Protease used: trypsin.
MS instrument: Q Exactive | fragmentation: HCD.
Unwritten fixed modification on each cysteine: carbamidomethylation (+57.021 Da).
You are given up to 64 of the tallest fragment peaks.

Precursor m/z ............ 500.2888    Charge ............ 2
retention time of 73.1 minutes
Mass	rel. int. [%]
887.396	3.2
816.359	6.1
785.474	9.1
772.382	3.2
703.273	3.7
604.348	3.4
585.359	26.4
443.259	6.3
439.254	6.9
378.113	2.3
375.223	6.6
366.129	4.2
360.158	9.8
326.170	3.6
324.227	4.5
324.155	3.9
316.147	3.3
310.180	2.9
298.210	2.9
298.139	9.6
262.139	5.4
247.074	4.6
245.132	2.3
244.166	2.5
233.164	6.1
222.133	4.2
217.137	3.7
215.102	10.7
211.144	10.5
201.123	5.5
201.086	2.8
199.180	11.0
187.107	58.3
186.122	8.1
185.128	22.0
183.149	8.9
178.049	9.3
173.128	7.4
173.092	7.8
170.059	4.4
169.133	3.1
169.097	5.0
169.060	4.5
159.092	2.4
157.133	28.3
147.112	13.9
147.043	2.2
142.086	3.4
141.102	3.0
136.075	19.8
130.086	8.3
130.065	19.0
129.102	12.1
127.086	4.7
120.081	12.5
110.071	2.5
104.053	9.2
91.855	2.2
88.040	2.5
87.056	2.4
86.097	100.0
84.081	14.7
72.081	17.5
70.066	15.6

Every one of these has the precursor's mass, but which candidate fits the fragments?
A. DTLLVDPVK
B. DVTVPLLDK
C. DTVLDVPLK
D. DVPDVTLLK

Answer: B, DVTVPLLDK.

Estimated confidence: secure, 99%
Identified fragments:
mz,ion
70.066,imm P
72.081,imm V
84.081,imm K-NH3
86.097,imm L/I
88.040,a1
129.102,y1-H2O
130.086,y1-NH3
147.112,y1
173.128,int. VT-CO
183.149,int. PL-CO
187.107,a2
201.123,int. VT
211.144,int. PL
215.102,b2
262.139,y2
298.139,b3-H2O
316.147,b3
324.227,int. PLL
375.223,y3
439.254,int. PLLD
585.359,y5
785.474,y7